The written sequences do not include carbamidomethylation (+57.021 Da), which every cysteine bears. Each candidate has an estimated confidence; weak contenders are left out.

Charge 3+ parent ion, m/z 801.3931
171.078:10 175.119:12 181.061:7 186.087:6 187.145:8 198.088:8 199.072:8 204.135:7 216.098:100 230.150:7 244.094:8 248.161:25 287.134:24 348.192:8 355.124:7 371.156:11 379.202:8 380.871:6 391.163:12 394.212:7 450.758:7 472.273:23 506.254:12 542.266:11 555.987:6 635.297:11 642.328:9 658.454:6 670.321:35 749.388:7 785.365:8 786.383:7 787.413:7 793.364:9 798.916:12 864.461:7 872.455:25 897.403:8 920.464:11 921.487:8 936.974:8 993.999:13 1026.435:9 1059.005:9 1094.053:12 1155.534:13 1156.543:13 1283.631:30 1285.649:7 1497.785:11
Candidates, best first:
1. TNAENEFVTIKK(fo)DVDGAYMTK, probable, 85%
Modifications: formylation on K12; Molecular formula: C104H164N26O37S; Theoretical neutral mass: 2401.1471 Da; Precursor mass error: +4.3 ppm; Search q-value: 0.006; Source protein: Keratin, type II cytoskeletal 1 (KRT1, P04264); Location: 278-298; Species: Homo sapiens; Measured neutral mass: 2401.157 Da; Stretches of unproven order: T1-N2, T9-I10, K12-V14, G16-A17, T20-K21
Assignments:
int NA: 186.087
b2-H2O: 198.088
b2-NH3: 199.072
b2: 216.098
y2-H2O: 230.150
int EN: 244.094
y2: 248.161
b3: 287.134
int FVT: 348.192
y3: 379.202
int NEF: 391.163
y4: 542.266
y11++: 642.328
y6: 670.321
y13++: 749.388
y7: 785.365
y14++: 798.916
y15++: 872.455
y16++: 936.974
y17++: 993.999
y19++: 1094.053
y10: 1155.534
y10 iso1: 1156.543
y11: 1283.631
y13: 1497.785

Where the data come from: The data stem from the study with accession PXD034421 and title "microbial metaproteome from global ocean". The origin of the sample is Escherichia coli. Digestion was done with trypsin. Spectra from Q Exactive.